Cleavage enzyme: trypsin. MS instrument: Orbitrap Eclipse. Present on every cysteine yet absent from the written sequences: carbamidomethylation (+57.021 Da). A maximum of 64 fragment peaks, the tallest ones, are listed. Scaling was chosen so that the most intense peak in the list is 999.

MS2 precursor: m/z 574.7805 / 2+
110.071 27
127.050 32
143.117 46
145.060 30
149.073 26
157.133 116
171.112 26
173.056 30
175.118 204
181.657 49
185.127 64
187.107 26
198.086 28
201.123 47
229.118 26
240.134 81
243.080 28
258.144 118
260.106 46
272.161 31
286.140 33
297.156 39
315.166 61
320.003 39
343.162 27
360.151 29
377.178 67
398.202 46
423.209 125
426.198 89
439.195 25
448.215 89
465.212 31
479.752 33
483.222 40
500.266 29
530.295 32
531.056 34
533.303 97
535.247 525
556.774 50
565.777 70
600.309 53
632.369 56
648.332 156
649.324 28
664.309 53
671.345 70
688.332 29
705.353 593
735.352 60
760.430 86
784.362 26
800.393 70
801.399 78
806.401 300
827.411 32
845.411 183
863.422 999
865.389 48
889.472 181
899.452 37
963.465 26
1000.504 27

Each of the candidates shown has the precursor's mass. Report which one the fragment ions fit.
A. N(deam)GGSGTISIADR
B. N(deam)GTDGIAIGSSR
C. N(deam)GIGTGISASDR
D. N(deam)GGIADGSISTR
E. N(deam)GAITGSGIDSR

Which one? C, N(deam)GIGTGISASDR. In terms of matched b and y ions, the counts are 2 for A, 4 for B, 11 for C, 5 for D and 3 for E.

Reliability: firm, 99%
Labelled peaks: internal-GI-CO = 143.117 | a2+ = 145.060 | internal-GI = 171.112 | b2+ = 173.056 | y1+ = 175.118 | internal-IS = 201.123 | a3+ = 258.144 | internal-IGT = 272.161 | b3+ = 286.140 | a4+ = 315.166 | b4+ = 343.162 | y3-NH3+ = 360.151 | y3+ = 377.178 | y9-H2O++ = 423.209 | b5-H2O+ = 426.198 | y4+ = 448.215 | y10-H2O++ = 479.752 | b6-H2O+ = 483.222 | y5+ = 535.247 | prec-H2O++ = 565.777 | y6+ = 648.332 | y7-NH3+ = 688.332 | y7+ = 705.353 | y8+ = 806.401 | y9-H2O+ = 845.411 | y9+ = 863.422